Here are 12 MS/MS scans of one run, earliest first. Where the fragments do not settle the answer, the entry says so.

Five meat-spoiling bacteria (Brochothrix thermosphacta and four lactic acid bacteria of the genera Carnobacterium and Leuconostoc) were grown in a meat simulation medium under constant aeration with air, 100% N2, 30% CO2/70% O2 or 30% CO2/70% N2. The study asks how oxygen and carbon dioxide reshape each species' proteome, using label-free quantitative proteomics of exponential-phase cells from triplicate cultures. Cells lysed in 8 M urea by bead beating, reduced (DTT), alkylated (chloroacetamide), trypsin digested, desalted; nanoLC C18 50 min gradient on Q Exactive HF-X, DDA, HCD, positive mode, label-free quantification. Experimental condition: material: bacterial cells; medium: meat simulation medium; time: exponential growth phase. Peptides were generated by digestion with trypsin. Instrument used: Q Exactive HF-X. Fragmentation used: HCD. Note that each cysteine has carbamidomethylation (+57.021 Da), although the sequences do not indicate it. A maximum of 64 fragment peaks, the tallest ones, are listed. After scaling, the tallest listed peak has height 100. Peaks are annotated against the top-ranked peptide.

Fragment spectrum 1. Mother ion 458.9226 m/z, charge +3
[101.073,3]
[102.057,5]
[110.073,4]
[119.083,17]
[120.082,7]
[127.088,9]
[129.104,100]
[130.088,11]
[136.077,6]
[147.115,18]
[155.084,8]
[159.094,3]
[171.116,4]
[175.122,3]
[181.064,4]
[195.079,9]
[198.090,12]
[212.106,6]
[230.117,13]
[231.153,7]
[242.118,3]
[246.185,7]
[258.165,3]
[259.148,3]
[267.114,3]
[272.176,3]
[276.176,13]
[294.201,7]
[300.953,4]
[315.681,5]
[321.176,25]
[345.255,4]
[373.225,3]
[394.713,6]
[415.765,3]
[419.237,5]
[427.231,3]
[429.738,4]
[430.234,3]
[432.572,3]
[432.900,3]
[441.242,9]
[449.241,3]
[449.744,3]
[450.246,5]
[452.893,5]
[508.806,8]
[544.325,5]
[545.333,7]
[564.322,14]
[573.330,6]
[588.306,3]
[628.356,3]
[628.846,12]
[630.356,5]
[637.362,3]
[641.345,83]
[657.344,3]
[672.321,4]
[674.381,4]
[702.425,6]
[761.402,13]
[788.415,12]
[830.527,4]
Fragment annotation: 101.073 (Imm-Q) | 102.057 (Imm-E) | 129.104 (y1-H2O) | 130.088 (y1-NH3) | 147.115 (y1) | 159.094 (Imm-W) | 212.106 (b2-H2O) | 230.117 (b2) | 246.185 (y2) | 294.201 (y5++) | 345.255 (y3) | 415.765 (y7++) | 508.806 (y8++) | 564.322 (y9-H2O++) | 573.330 (y9++) | 628.356 (y10-H2O++) | 628.846 (y10-NH3++) | 637.362 (y10++) | 702.425 (y6) | 830.527 (y7)
Proposed peptide: TQEWKDNKVVK 99%
Calculated mass: 1373.7303 Da
Mass error: +11.4 ppm
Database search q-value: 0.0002
Taxon: Carnobacterium maltaromaticum
Residues the ladder does not order: N7-K8

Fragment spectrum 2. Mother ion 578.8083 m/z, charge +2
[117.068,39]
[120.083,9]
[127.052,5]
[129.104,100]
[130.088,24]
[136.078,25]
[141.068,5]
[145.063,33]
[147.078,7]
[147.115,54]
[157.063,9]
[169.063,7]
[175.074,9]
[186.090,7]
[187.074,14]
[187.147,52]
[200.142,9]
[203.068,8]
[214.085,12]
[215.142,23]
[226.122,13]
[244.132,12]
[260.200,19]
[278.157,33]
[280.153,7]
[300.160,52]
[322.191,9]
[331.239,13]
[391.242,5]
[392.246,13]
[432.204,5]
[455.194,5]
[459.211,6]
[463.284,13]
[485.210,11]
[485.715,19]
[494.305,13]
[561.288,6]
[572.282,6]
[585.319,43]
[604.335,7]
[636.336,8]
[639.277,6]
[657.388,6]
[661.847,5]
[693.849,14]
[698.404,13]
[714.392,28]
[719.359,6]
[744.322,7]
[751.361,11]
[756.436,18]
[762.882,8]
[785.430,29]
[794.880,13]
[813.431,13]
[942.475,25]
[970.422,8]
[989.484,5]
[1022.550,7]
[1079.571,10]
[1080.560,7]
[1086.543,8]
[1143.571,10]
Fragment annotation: 187.147 (a2) | 215.142 (b2) | 459.211 (b4) | 585.319 (y5) | 698.404 (y6) | 813.431 (y7) | 942.475 (y8)
Proposed peptide: TLEDLPQNAR 90%
Calculated mass: 1155.5884 Da
Mass error: +11.8 ppm
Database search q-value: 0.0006
Taxon: Carnobacterium maltaromaticum
Residues the ladder does not order: T1-L2, P6-R10
Further peaks fit a co-eluting peptide: GSSDDKGPGM[Oxidation]AGYYALK (3+, m/z 578.27): 145.063 (b2) | 147.115 (y1) | 260.200 (y2) | 331.239 (y3) | 494.305 (y4) | 714.392 (y6) | 744.322 (b8) | 785.430 (y7) | 989.484 (y9) | 1086.543 (y10) | 1143.571 (y11)

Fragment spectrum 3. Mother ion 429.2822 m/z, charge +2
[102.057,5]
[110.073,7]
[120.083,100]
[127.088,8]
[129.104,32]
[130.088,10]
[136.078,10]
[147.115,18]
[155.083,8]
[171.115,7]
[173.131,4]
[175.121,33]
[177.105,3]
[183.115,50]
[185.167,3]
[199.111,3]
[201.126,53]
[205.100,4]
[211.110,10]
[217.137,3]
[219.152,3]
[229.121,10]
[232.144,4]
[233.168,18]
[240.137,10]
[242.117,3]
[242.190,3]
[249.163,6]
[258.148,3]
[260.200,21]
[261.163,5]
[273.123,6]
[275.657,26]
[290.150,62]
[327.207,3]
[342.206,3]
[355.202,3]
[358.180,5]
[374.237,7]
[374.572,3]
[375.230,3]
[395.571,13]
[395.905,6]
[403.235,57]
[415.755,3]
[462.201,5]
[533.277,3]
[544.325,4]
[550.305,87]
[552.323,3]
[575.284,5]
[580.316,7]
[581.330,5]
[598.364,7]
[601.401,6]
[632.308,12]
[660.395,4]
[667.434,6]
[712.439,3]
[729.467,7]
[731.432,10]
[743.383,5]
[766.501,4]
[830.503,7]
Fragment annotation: 129.104 (y1-H2O) | 130.088 (y1-NH3) | 147.115 (y1) | 233.168 (b4-H2O++) | 240.137 (b2-NH3) | 242.190 (y2-H2O) | 260.200 (y2) | 375.230 (y3) | 598.364 (b5) | 601.401 (y5) | 712.439 (y6-NH3) | 729.467 (y6)
Proposed peptide: KQLIDLK 85%
Calculated mass: 856.5382 Da
Mass error: +13.6 ppm
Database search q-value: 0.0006
Residues the ladder does not order: none

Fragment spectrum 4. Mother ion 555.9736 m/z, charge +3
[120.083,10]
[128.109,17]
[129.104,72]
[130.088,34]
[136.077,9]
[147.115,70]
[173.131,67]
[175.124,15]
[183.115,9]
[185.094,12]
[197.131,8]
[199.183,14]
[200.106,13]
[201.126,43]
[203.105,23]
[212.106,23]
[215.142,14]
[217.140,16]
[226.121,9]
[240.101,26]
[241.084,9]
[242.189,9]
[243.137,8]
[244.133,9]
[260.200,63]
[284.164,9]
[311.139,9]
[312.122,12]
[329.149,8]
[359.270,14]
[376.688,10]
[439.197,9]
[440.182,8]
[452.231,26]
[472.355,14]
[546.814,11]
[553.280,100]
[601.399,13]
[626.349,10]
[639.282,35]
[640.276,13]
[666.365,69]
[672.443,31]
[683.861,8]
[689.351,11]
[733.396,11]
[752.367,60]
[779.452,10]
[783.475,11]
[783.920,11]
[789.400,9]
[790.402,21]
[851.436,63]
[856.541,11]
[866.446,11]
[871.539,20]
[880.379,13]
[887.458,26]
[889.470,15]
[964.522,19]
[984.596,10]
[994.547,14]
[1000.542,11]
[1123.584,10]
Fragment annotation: 136.077 (Imm-Y) | 173.131 (a2) | 175.124 (y1) | 183.115 (b2-H2O) | 201.126 (b2) | 452.231 (y3) | 553.280 (y4) | 626.349 (y10++) | 666.365 (y5) | 683.861 (y11++) | 733.396 (y12++) | 779.452 (y6) | 783.920 (y13++) | 887.458 (b8) | 994.547 (y8) | 1000.542 (b9) | 1123.584 (y9)
Proposed peptide: VTVDKETNILTYNR 99%
Calculated mass: 1664.8733 Da
Mass error: +15.4 ppm
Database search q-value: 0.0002
Taxon: Carnobacterium maltaromaticum
Residues the ladder does not order: T7-N8, Y12-N13

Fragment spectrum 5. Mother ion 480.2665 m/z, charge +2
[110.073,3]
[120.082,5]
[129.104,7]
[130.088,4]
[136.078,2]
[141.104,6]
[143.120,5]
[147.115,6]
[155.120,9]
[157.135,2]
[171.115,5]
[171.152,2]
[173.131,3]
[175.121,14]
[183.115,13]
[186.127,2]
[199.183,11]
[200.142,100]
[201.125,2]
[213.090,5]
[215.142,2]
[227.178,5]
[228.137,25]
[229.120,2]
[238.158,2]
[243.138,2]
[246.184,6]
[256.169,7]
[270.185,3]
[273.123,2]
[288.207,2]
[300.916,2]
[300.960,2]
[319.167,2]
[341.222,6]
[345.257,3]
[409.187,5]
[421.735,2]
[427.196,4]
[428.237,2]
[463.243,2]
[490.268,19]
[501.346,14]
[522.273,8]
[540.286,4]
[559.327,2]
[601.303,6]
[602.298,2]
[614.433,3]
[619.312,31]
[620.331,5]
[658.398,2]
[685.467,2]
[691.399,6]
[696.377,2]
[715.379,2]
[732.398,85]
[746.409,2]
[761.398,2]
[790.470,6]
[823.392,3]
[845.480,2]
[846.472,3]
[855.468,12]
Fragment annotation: 173.131 (internal SL-CO) | 175.121 (y1) | 183.115 (internal SL-H2O) | 199.183 (internal IL-CO) | 200.142 (a2) | 201.125 (internal SL) | 215.142 (internal LE-CO) | 227.178 (internal IL) | 228.137 (b2) | 229.120 (internal LD) | 243.138 (internal LE) | 273.123 (y2-NH3) | 341.222 (b3) | 490.268 (y4) | 601.303 (y5-H2O) | 619.312 (y5) | 732.398 (y6) | 845.480 (y7)
Proposed peptide: NILESLDR 95%
Calculated mass: 958.5084 Da
Mass error: +10.5 ppm
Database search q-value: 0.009
Taxon: Carnobacterium maltaromaticum
Residues the ladder does not order: S5-D7
Further peaks fit a co-eluting peptide: TTHSIPDALGVVVK (3+, m/z 479.61): 147.115 (y1) | 246.184 (y2) | 345.257 (y3) | 427.196 (b4) | 501.346 (y5) | 540.286 (b5) | 614.433 (y6) | 685.467 (y7)

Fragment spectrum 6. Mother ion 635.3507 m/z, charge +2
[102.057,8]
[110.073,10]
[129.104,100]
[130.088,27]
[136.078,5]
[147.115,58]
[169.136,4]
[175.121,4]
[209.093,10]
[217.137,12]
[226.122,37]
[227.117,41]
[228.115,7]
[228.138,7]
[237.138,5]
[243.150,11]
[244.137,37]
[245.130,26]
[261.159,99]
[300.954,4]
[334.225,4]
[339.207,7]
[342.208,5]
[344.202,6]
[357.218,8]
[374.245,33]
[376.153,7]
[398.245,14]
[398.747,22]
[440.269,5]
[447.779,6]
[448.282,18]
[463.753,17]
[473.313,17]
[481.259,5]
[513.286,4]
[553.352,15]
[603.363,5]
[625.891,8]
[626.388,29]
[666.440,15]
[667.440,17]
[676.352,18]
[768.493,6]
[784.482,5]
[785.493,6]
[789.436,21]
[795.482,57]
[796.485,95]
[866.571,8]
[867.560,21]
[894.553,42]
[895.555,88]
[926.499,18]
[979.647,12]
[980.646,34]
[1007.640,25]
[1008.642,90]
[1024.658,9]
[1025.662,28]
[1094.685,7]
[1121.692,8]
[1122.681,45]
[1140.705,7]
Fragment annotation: 102.057 (Imm-E) | 110.073 (Imm-H) | 175.121 (y1) | 217.137 (a2) | 227.117 (b2-H2O) | 245.130 (b2) | 344.202 (b3) | 463.753 (y8++) | 481.259 (b4) | 513.286 (y9++) | 676.352 (y6) | 789.436 (y7) | 926.499 (y8)
Proposed peptide: PFVHIEMLAGR 90%
Calculated mass: 1268.6700 Da
Mass error: +13.3 ppm
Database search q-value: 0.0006
Taxon: Carnobacterium maltaromaticum
Residues the ladder does not order: P1-F2, E6-G10
Further peaks fit a co-eluting peptide: SRPVLLEVLNK (2+, m/z 634.40): 147.115 (y1) | 261.159 (y2) | 374.245 (y3) | 440.269 (b4) | 473.313 (y4) | 553.352 (b5) | 666.440 (b6) | 795.482 (b7) | 894.553 (b8) | 1007.640 (b9)

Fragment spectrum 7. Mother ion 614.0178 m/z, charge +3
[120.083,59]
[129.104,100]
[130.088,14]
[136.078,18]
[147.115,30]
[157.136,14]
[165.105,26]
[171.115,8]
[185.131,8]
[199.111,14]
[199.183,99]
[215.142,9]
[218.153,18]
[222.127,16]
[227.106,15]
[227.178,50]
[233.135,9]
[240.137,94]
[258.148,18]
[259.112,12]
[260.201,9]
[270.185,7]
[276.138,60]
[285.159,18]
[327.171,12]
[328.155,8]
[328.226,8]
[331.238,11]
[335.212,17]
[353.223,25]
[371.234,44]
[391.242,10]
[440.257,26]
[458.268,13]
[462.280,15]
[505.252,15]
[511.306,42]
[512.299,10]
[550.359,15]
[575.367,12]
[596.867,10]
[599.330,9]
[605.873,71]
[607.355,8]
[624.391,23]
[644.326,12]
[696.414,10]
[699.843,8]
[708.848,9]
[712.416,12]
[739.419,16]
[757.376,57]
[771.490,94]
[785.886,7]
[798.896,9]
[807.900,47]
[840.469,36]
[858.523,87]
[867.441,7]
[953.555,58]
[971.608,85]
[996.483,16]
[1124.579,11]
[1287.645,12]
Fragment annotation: 129.104 (y1-H2O) | 130.088 (y1-NH3) | 147.115 (y1) | 199.183 (a2) | 227.178 (b2) | 624.391 (y5) | 739.419 (y6)
Proposed peptide: ILQKDEILM[Oxidation]DHLQVK isolated at M+1 80%
Further peaks fit a co-eluting peptide: EKLSPVLAMIK (2+, m/z 614.88): 258.148 (b2) | 260.201 (y2) | 371.234 (b3) | 391.242 (y3) | 458.268 (b4) | 462.280 (y4) | 575.367 (y5) | 771.490 (y7) | 858.523 (y8) | 971.608 (y9)

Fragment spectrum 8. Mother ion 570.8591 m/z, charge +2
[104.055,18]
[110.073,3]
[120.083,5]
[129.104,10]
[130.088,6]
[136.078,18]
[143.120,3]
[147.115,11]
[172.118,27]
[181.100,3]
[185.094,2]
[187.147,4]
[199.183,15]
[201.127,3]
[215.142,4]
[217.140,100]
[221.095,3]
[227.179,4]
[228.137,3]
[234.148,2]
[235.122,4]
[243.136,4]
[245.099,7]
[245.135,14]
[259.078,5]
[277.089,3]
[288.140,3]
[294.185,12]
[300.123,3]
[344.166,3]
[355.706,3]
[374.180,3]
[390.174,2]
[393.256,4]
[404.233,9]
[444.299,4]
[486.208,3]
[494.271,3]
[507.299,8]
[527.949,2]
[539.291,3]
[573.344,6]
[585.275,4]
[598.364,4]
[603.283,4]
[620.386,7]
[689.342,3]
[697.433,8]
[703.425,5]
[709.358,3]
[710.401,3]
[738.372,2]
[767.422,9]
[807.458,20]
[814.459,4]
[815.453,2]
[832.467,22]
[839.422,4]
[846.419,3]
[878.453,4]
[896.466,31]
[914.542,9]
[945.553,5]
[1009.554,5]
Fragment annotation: 130.088 (y1-NH3) | 147.115 (y1) | 199.183 (a2) | 201.127 (y2-NH3) | 227.179 (b2) | 914.542 (y9)
Proposed peptide: IINGDLALIAK 60%

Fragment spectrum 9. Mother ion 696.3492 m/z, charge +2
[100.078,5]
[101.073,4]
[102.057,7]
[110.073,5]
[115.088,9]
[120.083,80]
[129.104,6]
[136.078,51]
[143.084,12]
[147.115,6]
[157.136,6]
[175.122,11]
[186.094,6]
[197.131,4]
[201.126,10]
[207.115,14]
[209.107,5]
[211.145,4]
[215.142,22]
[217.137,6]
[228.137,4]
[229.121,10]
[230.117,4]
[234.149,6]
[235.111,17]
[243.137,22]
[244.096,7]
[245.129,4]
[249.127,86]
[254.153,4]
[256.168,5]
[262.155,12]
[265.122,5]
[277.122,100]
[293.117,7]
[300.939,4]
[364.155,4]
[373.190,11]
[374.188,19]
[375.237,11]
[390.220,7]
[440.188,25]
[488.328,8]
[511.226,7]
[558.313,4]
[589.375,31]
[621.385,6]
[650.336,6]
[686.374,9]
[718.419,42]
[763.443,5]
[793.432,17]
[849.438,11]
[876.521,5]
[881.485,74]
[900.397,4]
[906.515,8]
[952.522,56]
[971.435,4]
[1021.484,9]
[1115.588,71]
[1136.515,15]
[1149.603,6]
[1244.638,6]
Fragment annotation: 102.057 (Imm-E) | 120.083 (Imm-F) | 136.078 (Imm-Y) | 175.122 (y1) | 197.131 (internal TI-H2O) | 201.126 (internal LS) | 207.115 (internal YA-CO) | 215.142 (internal TI) | 235.111 (internal YA) | 245.129 (y2-NH3) | 249.127 (a2) | 262.155 (y2) | 265.122 (internal EY-CO) | 277.122 (b2) | 293.117 (internal EY) | 364.155 (internal EYA) | 375.237 (y3) | 440.188 (b3) | 488.328 (y4) | 511.226 (b4) | 589.375 (y5) | 718.419 (y6) | 881.485 (y7) | 952.522 (y8) | 1115.588 (y9) | 1244.638 (y10)
Proposed peptide: FEYAYETILSR 90%
Calculated mass: 1390.6769 Da
Mass error: +5.0 ppm
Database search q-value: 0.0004
Taxon: Carnobacterium maltaromaticum
Residues the ladder does not order: none

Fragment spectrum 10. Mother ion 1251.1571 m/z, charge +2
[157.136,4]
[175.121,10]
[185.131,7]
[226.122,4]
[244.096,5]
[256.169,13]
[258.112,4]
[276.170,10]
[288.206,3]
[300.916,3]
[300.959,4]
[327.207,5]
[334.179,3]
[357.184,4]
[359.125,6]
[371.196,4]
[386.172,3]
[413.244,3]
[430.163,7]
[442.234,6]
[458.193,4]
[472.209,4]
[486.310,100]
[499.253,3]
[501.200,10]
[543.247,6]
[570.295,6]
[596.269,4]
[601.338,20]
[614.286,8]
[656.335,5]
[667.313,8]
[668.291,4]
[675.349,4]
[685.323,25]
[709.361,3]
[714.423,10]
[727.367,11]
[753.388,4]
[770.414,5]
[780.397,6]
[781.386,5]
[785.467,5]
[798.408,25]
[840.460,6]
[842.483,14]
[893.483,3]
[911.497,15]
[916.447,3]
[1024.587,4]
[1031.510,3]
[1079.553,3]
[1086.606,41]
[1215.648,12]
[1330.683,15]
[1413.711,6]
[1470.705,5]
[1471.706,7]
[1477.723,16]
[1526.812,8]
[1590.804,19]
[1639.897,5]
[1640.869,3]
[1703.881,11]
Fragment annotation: 157.136 (a2) | 175.121 (y1) | 185.131 (b2) | 244.096 (internal DQ) | 256.169 (b3) | 258.112 (internal AAD) | 276.170 (y2) | 327.207 (b4) | 357.184 (internal QDI) | 359.125 (internal DQD) | 371.196 (internal LAAD) | 386.172 (internal AADQ) | 430.163 (internal ADQD) | 442.234 (b5) | 472.209 (internal DQDI) | 486.310 (y4) | 570.295 (b6) | 601.338 (y5) | 667.313 (b7-H2O) | 668.291 (b7-NH3) | 685.323 (b7) | 714.423 (y6) | 770.414 (a8) | 780.397 (b8-H2O) | 781.386 (b8-NH3) | 785.467 (y7) | 798.408 (b8) | 842.483 (y8) | 893.483 (b9-H2O) | 911.497 (b9) | 1024.587 (b10) | 1086.606 (y10) | 1215.648 (y11) | 1330.683 (y12) | 1413.711 (y13-CH4SO) | 1477.723 (y13) | 1526.812 (y14-CH4SO) | 1590.804 (y14) | 1639.897 (y15-CH4SO) | 1703.881 (y15)
Proposed peptide: ALAADQDIILM[Oxidation]DEPFGALDPITR 99%
Calculated mass: 2500.2519 Da
Mass error: +19.1 ppm
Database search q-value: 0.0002
Residues the ladder does not order: A1-L2, P14-F15, P20-I21

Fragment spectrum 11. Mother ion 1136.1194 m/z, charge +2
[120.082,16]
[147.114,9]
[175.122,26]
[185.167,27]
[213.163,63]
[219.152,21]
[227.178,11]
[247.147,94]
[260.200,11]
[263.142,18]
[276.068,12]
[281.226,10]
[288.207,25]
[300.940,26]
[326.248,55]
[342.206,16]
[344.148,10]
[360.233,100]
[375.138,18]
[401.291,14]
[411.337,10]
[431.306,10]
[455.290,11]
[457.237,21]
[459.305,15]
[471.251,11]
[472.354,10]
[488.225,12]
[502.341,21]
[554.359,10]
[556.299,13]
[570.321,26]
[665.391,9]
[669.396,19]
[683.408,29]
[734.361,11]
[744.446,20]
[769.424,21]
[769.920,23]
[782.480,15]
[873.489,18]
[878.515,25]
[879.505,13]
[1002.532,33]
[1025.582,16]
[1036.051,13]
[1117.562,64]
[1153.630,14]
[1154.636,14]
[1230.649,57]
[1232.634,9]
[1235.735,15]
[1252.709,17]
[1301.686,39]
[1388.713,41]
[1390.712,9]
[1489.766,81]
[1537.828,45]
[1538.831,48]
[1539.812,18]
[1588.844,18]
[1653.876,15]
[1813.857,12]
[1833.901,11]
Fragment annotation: 175.122 (y1) | 185.167 (a2) | 213.163 (b2) | 227.178 (internal LL) | 288.207 (y2) | 326.248 (b3) | 342.206 (internal LLD) | 344.148 (internal DEV) | 401.291 (y3) | 455.290 (internal LLLD) | 457.237 (internal LDEV) | 471.251 (internal LLDE) | 502.341 (y4) | 554.359 (b5) | 665.391 (b6-H2O) | 683.408 (b6) | 744.446 (y6) | 782.480 (b7) | 873.489 (y7) | 1002.532 (y8) | 1117.562 (y9) | 1230.649 (y10) | 1301.686 (y11) | 1388.713 (y12) | 1489.766 (y13) | 1588.844 (y14)
Proposed peptide: VLLLDEVTSALDEENQTIIR 99%
Calculated mass: 2270.2006 Da
Mass error: +10.4 ppm
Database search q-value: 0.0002
Taxon: Carnobacterium maltaromaticum
Residues the ladder does not order: V1-L2, L4-D5, N15-Q16
Further peaks fit a co-eluting peptide: VFLVCDPGMVQFGYADLVIK (2+, m/z 1136.09): 147.114 (y1) | 247.147 (b2) | 260.200 (y2) | 360.233 (b3) | 459.305 (b4) | 472.354 (y4) | 734.361 (b6) | 878.515 (y8) | 1025.582 (y9) | 1252.709 (y11) | 1537.828 (y14)

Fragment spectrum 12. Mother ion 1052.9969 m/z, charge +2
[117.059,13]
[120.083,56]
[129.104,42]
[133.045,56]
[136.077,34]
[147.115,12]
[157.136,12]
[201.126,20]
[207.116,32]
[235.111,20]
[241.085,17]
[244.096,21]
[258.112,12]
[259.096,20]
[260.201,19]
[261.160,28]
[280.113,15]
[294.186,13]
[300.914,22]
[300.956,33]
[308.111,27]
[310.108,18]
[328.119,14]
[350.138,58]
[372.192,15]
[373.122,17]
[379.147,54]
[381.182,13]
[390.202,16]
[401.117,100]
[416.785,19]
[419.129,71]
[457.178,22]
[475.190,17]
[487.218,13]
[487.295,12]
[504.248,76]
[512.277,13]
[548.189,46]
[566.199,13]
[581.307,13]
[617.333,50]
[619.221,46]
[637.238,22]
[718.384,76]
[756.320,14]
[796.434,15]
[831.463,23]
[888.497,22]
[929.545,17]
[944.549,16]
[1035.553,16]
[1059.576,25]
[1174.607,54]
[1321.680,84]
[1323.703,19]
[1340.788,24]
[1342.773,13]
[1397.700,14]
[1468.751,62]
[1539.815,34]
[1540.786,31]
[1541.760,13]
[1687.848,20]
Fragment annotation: 120.083 (Imm-F) | 129.104 (y1-H2O) | 133.045 (Imm-C(cam)) | 147.115 (y1) | 241.085 (b2-H2O) | 244.096 (internal NE) | 259.096 (b2) | 261.160 (y2) | 280.113 (internal CF-CO) | 308.111 (internal CF) | 372.192 (y3-H2O) | 379.147 (internal CFA) | 390.202 (y3) | 401.117 (b3-H2O) | 419.129 (b3) | 487.218 (y4-NH3) | 504.248 (y4) | 548.189 (b4-H2O) | 566.199 (b4) | 617.333 (y5) | 619.221 (b5-H2O) | 637.238 (b5) | 718.384 (y6) | 831.463 (y7) | 944.549 (y8) | 1059.576 (y9) | 1174.607 (y10) | 1321.680 (y11) | 1468.751 (y12)
Proposed peptide: EECFAFFDDLLTLNENK 99%
Calculated mass: 2103.9459 Da
Mass error: +15.8 ppm
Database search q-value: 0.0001
Taxon: Carnobacterium maltaromaticum
Residues the ladder does not order: none